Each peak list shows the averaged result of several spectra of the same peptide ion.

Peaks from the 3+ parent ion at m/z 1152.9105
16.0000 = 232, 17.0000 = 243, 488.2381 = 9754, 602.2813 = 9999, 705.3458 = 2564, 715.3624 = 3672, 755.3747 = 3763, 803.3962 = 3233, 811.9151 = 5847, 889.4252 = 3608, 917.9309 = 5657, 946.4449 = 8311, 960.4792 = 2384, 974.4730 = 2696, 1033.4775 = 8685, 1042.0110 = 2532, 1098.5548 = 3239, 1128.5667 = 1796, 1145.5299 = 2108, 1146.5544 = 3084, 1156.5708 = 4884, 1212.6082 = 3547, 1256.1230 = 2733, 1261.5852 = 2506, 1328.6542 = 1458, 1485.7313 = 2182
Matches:
#1 IFN[+0.9840]GSGKPIDN[+0.9840]GPPILPEAYLDISGSSINPSER [90%]
Theoretical neutral mass: 3455.7096 Da
Explained intensity: 94%
Order taken from the database: I1-K7, P8-N11, G12-I15, P17-A19, P30-R33
Explained peaks:
m/z 488.2381: y4
m/z 602.2813: y5
m/z 715.3624: y6
m/z 889.4252: y8
m/z 946.4449: y9
m/z 1033.4775: y10
m/z 1146.5544: y11
m/z 1261.5852: y12
m/z 917.9309: y17++
m/z 974.4730: y18++
m/z 1156.5708: y22++
m/z 705.3458: b7
m/z 1145.5299: b11
m/z 755.3747: b15++
m/z 811.9151: b16++
m/z 960.4792: b19++
m/z 1042.0110: b20++
m/z 1098.5548: b21++
m/z 1212.6082: b23++
m/z 1256.1230: b24++
m/z 803.3962: b16-NH3++

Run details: Sample source (organism): Zea mays. Spectra were acquired by CID fragmentation.